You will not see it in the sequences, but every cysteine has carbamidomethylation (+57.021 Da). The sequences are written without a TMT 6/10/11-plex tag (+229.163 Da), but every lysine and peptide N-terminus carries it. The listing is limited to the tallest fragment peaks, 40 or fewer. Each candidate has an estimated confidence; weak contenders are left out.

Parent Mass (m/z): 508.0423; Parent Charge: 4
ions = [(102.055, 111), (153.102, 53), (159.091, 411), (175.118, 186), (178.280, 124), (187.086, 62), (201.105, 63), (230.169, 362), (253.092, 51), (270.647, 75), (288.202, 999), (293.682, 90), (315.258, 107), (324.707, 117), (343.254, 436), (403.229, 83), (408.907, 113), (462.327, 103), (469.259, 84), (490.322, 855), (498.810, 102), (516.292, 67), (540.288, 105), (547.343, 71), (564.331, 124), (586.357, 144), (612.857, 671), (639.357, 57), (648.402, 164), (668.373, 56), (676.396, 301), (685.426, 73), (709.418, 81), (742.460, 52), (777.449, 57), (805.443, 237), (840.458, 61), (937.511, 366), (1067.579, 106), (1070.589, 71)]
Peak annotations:
y1: 175.12
y2: 288.20
y3: 403.23
y4: 540.29
y4^2+: 270.65
y5: 639.36
y6^2+: 498.81
y7^2+: 564.33
y8^2+: 612.86
y8^3+: 408.91
b1: 343.25
b2: 490.32
b3: 676.40
b4: 805.44
y9-H2O^2+: 668.37
a1: 315.26
a2: 462.33
a3: 648.40
a4: 777.45
int HD: 253.09
int PMK: 586.36
int PMKV: 685.43
int KVHD: 709.42
int PMKVHD: 937.51
imm E: 102.06
imm W: 159.09
tag ion: 230.17
First choice: LFWEPMKVHDIR - 0.99
PTMs: only the fixed ones
Precursor mass error: +0.8 ppm
Share of listed intensity explained: 86%
Backbone bonds with an ion: 11 of 11
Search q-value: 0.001
Neutral mass: 2028.140 Da
Order taken from the database: none

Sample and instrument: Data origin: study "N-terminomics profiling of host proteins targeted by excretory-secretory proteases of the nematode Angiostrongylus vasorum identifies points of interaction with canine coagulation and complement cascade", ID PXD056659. Species listed for the study: Canis lupus familiaris and Angiostrongylus vasorum. The study asks which canine blood proteins are cleaved by excretory/secretory proteins (ESP, containing proteases) of the nematode Angiostrongylus vasorum. Plasma and serum from 5 healthy dogs were incubated with ESP or PBS. N-terminal peptides were enriched by TAILS with TMT10plex labelling, so each run holds all 10 samples of one material, injected in technical triplicate. Recorded for this sample: material: serum; health: healthy; tmt channels: Angiostrongylus vasorum ESP-treated and PBS control, 5 dogs each; extract: post-polymer N-terminal peptides (TAILS). Enzymatic digestion was performed using trypsin. Instrument = Orbitrap Fusion Lumos; fragmentation = HCD.